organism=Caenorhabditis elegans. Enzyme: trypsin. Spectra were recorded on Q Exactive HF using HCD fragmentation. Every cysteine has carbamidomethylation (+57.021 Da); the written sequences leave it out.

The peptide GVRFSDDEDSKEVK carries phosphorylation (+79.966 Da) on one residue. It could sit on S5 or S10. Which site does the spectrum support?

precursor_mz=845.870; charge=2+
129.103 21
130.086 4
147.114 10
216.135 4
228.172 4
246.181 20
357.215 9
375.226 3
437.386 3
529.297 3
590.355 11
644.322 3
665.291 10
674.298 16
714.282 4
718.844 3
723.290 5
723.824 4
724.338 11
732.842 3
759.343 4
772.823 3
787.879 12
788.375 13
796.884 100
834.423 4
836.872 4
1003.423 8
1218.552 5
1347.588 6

The signal assigned to y5 at 590.355 and y7 at 834.423 is compatible with S5 and not with S10. The answer is S5, corresponding to GVRFS(ph)DDEDSKEVK.

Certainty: confident
Explained peaks:
796.88  parent-H3PO4++
129.10  a2
246.18  y2
674.30  b12-H3PO4++
590.36  y5
147.11  y1
357.22  y3-H2O
1003.42  b9-H3PO4
1347.59  b12-H3PO4
1218.55  b11-H3PO4
723.29  b12++
834.42  y7
228.17  y2-H2O
714.28  b12-H2O++
759.34  b7-H3PO4
216.14  int SK
836.87  parent-H2O++
130.09  y1-NH3
718.84  y12-H3PO4++
772.82  b13++
529.30  b5-H3PO4
375.23  y3
644.32  b6-H3PO4